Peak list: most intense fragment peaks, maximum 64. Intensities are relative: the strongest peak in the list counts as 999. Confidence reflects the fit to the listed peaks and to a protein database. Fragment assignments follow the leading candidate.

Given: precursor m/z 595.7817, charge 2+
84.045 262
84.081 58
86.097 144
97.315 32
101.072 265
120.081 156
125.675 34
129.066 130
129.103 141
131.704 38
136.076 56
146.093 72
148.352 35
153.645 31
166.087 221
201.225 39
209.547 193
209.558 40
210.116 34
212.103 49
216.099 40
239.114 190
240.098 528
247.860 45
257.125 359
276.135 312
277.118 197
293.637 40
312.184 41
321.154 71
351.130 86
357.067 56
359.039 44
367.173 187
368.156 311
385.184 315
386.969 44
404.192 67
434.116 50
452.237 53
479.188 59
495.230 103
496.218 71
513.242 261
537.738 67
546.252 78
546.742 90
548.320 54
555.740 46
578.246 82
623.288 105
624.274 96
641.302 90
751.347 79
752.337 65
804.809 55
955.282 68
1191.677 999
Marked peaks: 240.098 -> b2-NH3, 257.125 -> b2, 385.184 -> b3, 276.135 -> y2-H2O, 368.156 -> b3-NH3, 101.072 -> a1, 84.045 -> immonium Q-NH3, 513.242 -> b4, 166.087 -> y1, 277.118 -> y2-NH3, 239.114 -> b2-H2O, 367.173 -> b3-H2O, 120.081 -> immonium F, 623.288 -> b5-H2O, 495.230 -> b4-H2O, 624.274 -> b5-NH3, 641.302 -> b5, 751.347 -> b6-H2O, 496.218 -> b4-NH3, 404.192 -> y3-H2O, 752.337 -> b6-NH3
Ranked matches: {"QQQQQQQQF": "99%"}
Mods: none; Formula: C49H75N17O18; Calculated monoisotopic mass: 1189.5476 Da; Mass error: +1.0 ppm; Observed mass: 1189.549 Da

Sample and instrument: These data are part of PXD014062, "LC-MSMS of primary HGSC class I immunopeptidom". Source organism: Homo sapiens. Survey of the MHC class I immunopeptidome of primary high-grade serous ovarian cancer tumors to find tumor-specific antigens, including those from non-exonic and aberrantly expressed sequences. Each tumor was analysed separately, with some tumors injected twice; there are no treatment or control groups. Recorded for this sample: material: ovarian tumor tissue; clinical group: high-grade serous ovarian carcinoma; extract: MHC class I immunoprecipitated peptides (W6/32). Prep note: protease digestion skipped. Acquired on Q Exactive HF.